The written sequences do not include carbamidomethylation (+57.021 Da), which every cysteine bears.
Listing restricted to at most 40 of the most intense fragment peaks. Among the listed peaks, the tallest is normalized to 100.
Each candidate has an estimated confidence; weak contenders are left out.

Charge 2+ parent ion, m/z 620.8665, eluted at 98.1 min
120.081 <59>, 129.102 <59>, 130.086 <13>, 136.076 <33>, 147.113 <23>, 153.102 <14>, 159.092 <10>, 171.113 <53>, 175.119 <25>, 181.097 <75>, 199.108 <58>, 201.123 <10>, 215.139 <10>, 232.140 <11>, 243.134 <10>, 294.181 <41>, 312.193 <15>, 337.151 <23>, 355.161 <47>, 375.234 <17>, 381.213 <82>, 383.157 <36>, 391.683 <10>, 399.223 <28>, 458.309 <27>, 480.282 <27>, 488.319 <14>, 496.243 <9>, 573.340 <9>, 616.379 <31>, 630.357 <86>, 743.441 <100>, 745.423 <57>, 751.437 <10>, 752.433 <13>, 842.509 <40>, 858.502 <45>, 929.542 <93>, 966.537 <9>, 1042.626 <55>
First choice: [+26.0157]-ATLSVLGDILGR
Confidence in the match: 85%
Next best: -
Modifications: an acetaldehyde adduct on the N-terminus
Error: -0.2 ppm
Explained intensity: 61%
Backbone bonds with an ion: 9 of 11
Labelled peaks:
120.081 <59> (?), 129.102 <59> (?), 130.086 <13> (?), 136.076 <33> (?), 147.113 <23> (?), 153.102 <14> (?), 159.092 <10> (?), 171.113 <53> (a2), 175.119 <25> (y1), 181.097 <75> (b2-H2O), 199.108 <58> (b2), 201.123 <10> (int. LS), 215.139 <10> (int. TL), 232.140 <11> (y2), 243.134 <10> (?), 294.181 <41> (b3-H2O), 312.193 <15> (b3), 337.151 <23> (?), 355.161 <47> (?), 375.234 <17> (?), 381.213 <82> (b4-H2O), 383.157 <36> (?), 391.683 <10> (?), 399.223 <28> (b4), 458.309 <27> (y4), 480.282 <27> (b5-H2O), 488.319 <14> (?), 496.243 <9> (?), 573.340 <9> (y5), 616.379 <31> (?), 630.357 <86> (y6), 743.441 <100> (y7), 745.423 <57> (?), 751.437 <10> (?), 752.433 <13> (?), 842.509 <40> (y8), 858.502 <45> (?), 929.542 <93> (y9), 966.537 <9> (?), 1042.626 <55> (y10)

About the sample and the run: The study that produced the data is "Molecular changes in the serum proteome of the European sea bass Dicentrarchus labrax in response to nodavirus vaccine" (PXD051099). The sample derives from Dicentrarchus labrax. Experimental condition: material: blood serum. Digestion enzyme: trypsin. Analysis was carried out on Orbitrap Exploris 480.